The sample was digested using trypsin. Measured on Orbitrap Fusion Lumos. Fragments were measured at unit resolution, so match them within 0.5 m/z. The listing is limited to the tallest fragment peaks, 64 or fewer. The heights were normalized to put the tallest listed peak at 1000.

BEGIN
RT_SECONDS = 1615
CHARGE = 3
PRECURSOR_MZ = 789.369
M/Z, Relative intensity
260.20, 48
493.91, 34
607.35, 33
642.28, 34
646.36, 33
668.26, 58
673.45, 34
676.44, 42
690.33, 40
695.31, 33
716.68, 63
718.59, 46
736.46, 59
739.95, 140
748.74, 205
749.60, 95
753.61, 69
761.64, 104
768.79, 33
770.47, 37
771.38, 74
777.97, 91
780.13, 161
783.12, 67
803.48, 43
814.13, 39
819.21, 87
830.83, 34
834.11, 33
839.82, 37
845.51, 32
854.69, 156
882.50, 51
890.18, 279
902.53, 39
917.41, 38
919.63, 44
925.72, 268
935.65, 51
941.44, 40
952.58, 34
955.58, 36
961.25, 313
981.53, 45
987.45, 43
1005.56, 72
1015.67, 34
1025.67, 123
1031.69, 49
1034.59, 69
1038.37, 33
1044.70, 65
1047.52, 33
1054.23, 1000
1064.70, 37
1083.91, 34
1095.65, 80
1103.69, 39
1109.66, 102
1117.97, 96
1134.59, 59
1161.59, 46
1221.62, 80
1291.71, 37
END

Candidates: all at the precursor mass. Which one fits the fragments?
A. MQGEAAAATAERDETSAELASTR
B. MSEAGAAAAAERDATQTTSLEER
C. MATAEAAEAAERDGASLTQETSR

MQGEAAAATAERDETSAELASTR, choice A. b and y ion matches: 19 for A, 6 for B and 5 for C.

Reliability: 99%
Ion assignments: 676.44 is y6, 935.65 is y9, 1064.70 is y10, 668.26 is y12^2, 819.21 is y15^2, 854.69 is y16^2, 890.18 is y17^2, 925.72 is y18^2, 961.25 is y19^2, 1025.67 is y20^2, 1054.23 is y21^2, 1117.97 is y22^2, 260.20 is b2, 902.53 is b10, 1047.52 is y10-NH3, 739.95 is y22-H2O^3, 642.28 is b7-NH3